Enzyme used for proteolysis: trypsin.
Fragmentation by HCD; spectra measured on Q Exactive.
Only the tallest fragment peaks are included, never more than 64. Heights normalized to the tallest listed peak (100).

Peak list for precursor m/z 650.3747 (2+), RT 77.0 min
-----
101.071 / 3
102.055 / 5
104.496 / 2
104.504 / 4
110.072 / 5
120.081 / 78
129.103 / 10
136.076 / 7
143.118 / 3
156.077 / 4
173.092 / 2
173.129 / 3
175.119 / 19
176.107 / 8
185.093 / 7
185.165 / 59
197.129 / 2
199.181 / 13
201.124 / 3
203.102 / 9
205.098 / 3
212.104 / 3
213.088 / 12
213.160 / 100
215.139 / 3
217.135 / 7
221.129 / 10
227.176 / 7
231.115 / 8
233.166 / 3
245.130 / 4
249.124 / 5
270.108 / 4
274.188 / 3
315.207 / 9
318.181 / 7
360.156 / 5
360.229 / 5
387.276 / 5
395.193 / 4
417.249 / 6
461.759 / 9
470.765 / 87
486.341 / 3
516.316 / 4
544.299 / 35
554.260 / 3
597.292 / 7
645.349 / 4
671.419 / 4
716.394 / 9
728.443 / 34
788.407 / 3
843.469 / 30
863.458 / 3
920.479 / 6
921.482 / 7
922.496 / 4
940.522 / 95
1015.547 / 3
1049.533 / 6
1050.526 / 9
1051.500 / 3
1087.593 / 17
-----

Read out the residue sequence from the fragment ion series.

Precursor (2+) at m/z 650.3747: neutral mass 1298.735 Da.

y ladder as read from the C-terminus, with water plus a proton (19.018) as the base:
y1 175.119: +156.101 = R
y2 274.188: +99.069 = V
y3 387.276: +113.088 = L/I
y4 486.341: +99.065 = V
y6 671.419: +185.078 = a gap that fits A + N, or G + Q (order open)
y7 728.443: +57.024 = G
y8 843.469: +115.026 = D
y9 940.522: +97.053 = P
y10 1087.593: +147.071 = F
From the last y ion up to MH+: 212.15 = a gap that fits L/I + V (order open)

b ladder from the N-terminus, baseline proton = 1.007:
b2 213.160: +212.153 = a gap that fits L/I + V (order open)
b3 360.229: +147.069 = F

Result: [212.153]FPDG[185.078]VLVR, incomplete where a mass is shown. Read L as L or I.

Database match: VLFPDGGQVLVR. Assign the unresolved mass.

Gap 212.153 -> VL (212.152)
Gap 185.078 -> GQ (185.080)
Peptide mass: 1298.735 Da (calculated).

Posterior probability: 99%
Explained peaks: 101.071 [immonium Q]; 120.081 [immonium F]; 175.119 [y1]; 185.093 [int. PD-CO]; 185.165 [a2]; 213.088 [int. PD]; 213.160 [b2]; 217.135 [int. FP-CO]; 245.130 [int. FP]; 270.108 [int. PDG]; 274.188 [y2]; 360.156 [int. FPD]; 360.229 [b3]; 387.276 [y3]; 461.759 [y9-H2O^2+]; 470.765 [y9^2+]; 486.341 [y4]; 544.299 [y10^2+]; 554.260 [int. PDGGQV]; 671.419 [y6]; 728.443 [y7]; 843.469 [y8]; 940.522 [y9]; 1087.593 [y10]